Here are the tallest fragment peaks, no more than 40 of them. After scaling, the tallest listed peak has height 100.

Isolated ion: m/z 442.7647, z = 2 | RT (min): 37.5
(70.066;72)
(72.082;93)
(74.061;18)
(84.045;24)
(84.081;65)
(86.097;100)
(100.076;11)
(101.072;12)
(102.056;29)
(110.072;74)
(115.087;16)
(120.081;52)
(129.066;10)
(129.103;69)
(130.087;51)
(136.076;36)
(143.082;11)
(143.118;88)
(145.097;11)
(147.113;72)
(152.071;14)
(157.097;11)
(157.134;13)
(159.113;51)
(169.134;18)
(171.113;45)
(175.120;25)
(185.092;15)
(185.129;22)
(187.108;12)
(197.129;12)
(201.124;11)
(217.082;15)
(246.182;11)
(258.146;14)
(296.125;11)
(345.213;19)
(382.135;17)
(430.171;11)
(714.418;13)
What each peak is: 147.113 y1+, 345.213 y3+, 714.418 y7+, 171.113 b2+, 129.103 y1-H2O+, 130.087 y1-NH3+, 143.118 a2+, 115.087 int AA-CO, 143.082 int AA, 157.134 int AL-CO, 185.129 int AL, 70.066 immonium P, 72.082 immonium V, 74.061 immonium T, 84.081 immonium K-NH3, 86.097 immonium L/I
Sequence: AVAALNPTK, probable
Chemical formula: C39H69N11O12 | Theoretical neutral mass: 883.5127 Da | Precursor error: +2.4 ppm | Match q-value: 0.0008 | Protein: WSN domain-containing protein (CELE_W03F11.4, O01777) | Protein positions: 732-740 | Protein's organism: Caenorhabditis elegans | Observed mass: 883.515 Da | Residues the ladder does not order: A1-V2, A3-N6, P7-T8

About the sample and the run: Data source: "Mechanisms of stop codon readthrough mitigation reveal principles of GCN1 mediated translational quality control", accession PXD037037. Species in the dataset: Caenorhabditis elegans and Homo sapiens. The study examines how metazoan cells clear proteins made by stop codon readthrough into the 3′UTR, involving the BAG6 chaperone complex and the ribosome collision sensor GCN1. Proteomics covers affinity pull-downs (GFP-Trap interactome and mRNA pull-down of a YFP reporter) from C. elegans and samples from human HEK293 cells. The proteins underwent trypsin digestion. Acquired on Q Exactive HF with HCD.